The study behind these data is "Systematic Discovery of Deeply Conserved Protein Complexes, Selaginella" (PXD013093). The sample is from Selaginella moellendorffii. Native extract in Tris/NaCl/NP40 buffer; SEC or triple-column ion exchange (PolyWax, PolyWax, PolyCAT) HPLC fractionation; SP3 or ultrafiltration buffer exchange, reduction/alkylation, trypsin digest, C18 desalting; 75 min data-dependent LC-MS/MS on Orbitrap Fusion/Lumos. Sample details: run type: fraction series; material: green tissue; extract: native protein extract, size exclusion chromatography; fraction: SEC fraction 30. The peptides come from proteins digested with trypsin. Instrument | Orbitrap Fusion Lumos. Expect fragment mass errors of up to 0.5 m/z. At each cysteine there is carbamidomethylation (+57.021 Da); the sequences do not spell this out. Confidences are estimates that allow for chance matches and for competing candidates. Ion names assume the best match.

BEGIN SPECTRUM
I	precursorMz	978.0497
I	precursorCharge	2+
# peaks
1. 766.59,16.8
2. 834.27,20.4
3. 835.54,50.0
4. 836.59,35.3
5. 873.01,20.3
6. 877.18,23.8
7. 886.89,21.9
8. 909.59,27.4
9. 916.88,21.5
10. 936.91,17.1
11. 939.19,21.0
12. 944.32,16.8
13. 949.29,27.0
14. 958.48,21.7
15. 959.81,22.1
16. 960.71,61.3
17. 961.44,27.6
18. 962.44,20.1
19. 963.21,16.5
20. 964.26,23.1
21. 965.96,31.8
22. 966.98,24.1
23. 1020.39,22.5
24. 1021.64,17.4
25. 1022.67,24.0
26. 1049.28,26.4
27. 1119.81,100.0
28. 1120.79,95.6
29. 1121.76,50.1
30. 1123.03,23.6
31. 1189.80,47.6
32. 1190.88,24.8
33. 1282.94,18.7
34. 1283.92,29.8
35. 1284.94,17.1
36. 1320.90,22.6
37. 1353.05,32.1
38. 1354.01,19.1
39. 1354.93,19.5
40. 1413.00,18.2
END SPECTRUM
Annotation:
1189.80 y(11)
1353.05 y(12)
766.59 b(6)
961.44 y(9)-H2O
958.48 b(8)-H2O
835.54 a(7)
962.44 y(9)-H2O isotope
1190.88 y(11) isotope
1354.01 y(12) isotope
Candidate sequences: {"KVVYIYPLTTPLTDFGK": "60%", "none of these": "40%"}